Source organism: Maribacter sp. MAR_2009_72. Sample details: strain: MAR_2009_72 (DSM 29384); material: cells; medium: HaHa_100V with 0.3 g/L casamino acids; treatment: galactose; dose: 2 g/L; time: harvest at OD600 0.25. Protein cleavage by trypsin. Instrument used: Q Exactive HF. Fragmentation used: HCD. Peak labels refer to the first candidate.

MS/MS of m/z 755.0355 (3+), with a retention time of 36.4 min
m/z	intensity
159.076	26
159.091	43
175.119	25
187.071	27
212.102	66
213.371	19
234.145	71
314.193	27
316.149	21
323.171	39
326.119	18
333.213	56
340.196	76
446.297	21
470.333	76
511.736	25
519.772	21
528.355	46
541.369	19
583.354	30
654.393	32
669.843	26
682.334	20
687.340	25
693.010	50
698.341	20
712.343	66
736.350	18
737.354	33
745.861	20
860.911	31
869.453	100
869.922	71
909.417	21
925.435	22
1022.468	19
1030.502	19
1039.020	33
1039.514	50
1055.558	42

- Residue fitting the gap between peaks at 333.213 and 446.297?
  Spacing 113.084 -> leucine or isoleucine (L/I), residue mass 113.084.

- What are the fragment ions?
  234.145: y2 +SK; 333.213: y3 +V; 446.297: y4 +I; 583.354: y5 +H; 654.393: y6 +A; 1055.558: y9 +WNT; 669.843: y12++ +PGE; 1039.020: y19++; 693.010: y19+++; 187.071: b2 +AD; 1022.468: b10; 511.736: b10++; 909.417: b17++; 519.772: y9-NH3++; 860.911: y16-NH3++; 1030.502: y19-NH3++; 736.350: b7-H2O; 159.076: a2; 212.102: PN internal; 340.196: PNK internal; 682.334: PNKPMN internal; 159.091: immonium W; 1039.514: y19++ isotope

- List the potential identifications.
  ADPNKPMNGPGEWNTAHIVSK
Match confidence: secure, 99%
Alternatives: n/a